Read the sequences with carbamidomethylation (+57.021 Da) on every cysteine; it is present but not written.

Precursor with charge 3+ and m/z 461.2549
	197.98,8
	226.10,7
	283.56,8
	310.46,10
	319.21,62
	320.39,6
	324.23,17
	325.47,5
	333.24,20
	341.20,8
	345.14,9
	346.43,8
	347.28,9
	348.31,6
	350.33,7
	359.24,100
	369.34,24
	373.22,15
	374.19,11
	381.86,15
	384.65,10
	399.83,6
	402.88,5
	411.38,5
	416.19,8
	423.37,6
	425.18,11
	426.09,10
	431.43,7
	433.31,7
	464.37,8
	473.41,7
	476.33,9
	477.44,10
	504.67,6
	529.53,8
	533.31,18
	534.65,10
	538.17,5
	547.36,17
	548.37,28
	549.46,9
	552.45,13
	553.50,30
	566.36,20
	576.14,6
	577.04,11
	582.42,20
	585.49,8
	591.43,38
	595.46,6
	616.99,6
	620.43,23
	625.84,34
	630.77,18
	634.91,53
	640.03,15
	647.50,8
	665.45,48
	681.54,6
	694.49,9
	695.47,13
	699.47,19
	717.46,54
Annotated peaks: 333.24 -> y2 +WK; 533.31 -> y4 +SL; 620.43 -> y5 +S; 717.46 -> y6 +P; 359.24 -> y6^2; 591.43 -> y10^2; 634.91 -> y11^2 +S; 566.36 -> b5; 665.45 -> b6 +V; 381.86 -> b7^2 +P; 433.31 -> b4-H2O; 548.37 -> b5-H2O; 324.23 -> b6-H2O^2; 549.46 -> b5-H2O M+1
Possible peptides:
  LSIHDVPSSLWK [0.99]
Modified residues: none
Formula: C64H100N16O18
Monoisotopic mass: 1380.7402 Da
Mass error: +2.0 ppm
Cleavages seen: 7 of 11
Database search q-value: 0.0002
Measured neutral mass: 1380.743 Da
Order not shown by the fragments: I3-D5, S9-L10, W11-K12

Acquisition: The study covers Mus musculus and Rattus norvegicus. Conditions of this sample: material: brain membrane fraction; treatment: affinity purification with anti-NRX1-3; method: Orbitrap Elite, CID top10. Cleaved with trypsin. Ions fragmented via CID. Fragment m/z values are accurate only to about 0.5.